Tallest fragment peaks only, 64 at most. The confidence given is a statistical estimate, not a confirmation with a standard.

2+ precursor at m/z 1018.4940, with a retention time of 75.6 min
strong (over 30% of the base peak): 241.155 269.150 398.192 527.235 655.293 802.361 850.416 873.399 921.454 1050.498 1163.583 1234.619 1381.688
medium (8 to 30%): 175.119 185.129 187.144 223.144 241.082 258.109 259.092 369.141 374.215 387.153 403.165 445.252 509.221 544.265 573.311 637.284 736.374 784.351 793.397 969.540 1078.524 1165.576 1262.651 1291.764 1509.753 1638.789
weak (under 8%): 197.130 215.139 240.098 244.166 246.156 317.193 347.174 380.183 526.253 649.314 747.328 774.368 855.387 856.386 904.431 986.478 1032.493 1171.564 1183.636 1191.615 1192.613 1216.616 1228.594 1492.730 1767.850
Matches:
* (+26.02)-ELEEQFALEAGGYQAGAAR (confidence 0.90)
PTMs: an acetaldehyde adduct on the N-terminus
Explained intensity: 86%
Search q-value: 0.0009
Observed mass: 2034.973 Da
Order not shown by the fragments: E1-L2
Matched peaks: 175.119 y1 | 185.129 internal-AL | 240.098 internal-EQ-H2O | 241.082 internal-EE-H2O | 241.155 a2 | 246.156 y2 | 258.109 internal-EQ | 259.092 internal-EE | 269.150 b2 | 317.193 y3 | 347.174 internal-QFA | 369.141 internal-EEQ-H2O | 374.215 y4 | 380.183 b3-H2O | 387.153 internal-EEQ | 398.192 b3 | 445.252 y5 | 509.221 b4-H2O | 527.235 b4 | 573.311 y6 | 637.284 b5-H2O | 655.293 b5 | 736.374 y7 | 774.368 a6 | 784.351 b6-H2O | 793.397 y8 | 802.361 b6 | 850.416 y9 | 855.387 b7-H2O | 873.399 b7 | 904.431 y10-NH3 | 921.454 y10 | 986.478 b8 | 1032.493 y11-H2O | 1050.498 y11 | 1163.583 y12 | 1216.616 y13-H2O | 1234.619 y13 | 1381.688 y14 | 1492.730 y15-NH3 | 1509.753 y15 | 1638.789 y16

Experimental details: Species listed for the study: Homo sapiens and Mus musculus. Conditions of this sample: strain: hiPSC-derived induced neurons; material: induced neurons; time: 3 weeks; extract: postsynaptic density fraction. The sample was digested using trypsin. These are HCD spectra acquired on Q Exactive.